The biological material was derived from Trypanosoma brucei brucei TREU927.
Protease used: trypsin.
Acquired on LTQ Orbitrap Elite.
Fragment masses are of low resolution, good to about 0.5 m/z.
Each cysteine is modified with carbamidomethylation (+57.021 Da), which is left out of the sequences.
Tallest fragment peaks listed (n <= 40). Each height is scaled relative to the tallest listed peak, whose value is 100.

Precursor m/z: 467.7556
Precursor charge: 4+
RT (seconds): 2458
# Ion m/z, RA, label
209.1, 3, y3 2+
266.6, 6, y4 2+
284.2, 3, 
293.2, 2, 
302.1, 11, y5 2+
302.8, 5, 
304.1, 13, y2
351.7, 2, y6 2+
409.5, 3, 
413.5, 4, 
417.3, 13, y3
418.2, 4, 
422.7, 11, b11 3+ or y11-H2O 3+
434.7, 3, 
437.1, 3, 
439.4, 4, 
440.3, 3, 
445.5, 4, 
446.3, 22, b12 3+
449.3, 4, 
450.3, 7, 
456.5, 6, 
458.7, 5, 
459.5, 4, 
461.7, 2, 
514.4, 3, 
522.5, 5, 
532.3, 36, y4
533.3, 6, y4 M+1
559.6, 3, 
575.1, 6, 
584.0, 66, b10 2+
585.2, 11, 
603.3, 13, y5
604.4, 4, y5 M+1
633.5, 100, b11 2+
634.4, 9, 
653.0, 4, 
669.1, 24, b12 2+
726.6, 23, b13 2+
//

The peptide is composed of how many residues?
16 residues in total.

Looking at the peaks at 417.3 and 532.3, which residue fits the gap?
A difference of 115.0 is observed; it matches aspartate (D), residue mass 115.0.

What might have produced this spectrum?
LRDSLLHPSFVADLER
Confidence in the match: 99%